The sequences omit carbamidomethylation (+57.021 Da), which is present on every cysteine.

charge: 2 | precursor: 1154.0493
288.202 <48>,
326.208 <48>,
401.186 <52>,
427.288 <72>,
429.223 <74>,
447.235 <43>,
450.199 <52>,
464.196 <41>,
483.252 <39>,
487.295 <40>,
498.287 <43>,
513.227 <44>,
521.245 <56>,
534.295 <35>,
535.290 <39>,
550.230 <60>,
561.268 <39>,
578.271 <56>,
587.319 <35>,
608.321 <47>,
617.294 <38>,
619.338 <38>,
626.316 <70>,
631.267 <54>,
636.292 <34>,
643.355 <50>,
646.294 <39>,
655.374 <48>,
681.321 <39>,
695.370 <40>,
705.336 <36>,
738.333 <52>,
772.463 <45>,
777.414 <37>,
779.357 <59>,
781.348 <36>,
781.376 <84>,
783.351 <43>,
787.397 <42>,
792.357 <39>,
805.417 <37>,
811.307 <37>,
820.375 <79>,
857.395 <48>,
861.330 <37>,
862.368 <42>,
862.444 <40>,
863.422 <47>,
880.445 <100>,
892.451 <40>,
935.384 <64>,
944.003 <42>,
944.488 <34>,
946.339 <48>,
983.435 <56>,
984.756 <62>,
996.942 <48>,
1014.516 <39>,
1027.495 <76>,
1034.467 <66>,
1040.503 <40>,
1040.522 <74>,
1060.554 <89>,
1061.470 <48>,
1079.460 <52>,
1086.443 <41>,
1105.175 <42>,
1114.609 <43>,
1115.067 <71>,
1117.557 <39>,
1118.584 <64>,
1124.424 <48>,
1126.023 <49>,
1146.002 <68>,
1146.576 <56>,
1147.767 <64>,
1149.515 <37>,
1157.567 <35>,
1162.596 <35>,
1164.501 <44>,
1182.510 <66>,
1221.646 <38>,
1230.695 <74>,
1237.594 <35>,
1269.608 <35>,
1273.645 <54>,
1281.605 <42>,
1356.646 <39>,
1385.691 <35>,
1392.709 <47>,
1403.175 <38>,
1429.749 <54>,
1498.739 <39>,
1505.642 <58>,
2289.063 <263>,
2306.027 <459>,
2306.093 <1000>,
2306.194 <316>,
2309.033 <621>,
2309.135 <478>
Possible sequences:
1. DAAYGASQNGVFVFVTSGTGSSGK | 0.90
Measured neutral mass: 2306.084 Da
Order taken from the database: D1-N9, F12-V13, T16-K24
Assigned peaks:
y10: 880.445
y9: 781.376
y11: 1027.495
b11: 1034.467
b10: 935.384
y13: 1273.645
y15: 1429.749
y10-NH3: 863.422
b12-NH3: 1164.501
y10-H2O: 862.444
b9-NH3: 861.330

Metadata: Origin (species): Chryseobacterium nematophagum. Sample details: material: culture supernatant (secreted proteins); genotype: wild type; time: overnight culture; extract: TCA precipitation. The sample was digested using trypsin. The data come from timsTOF HT.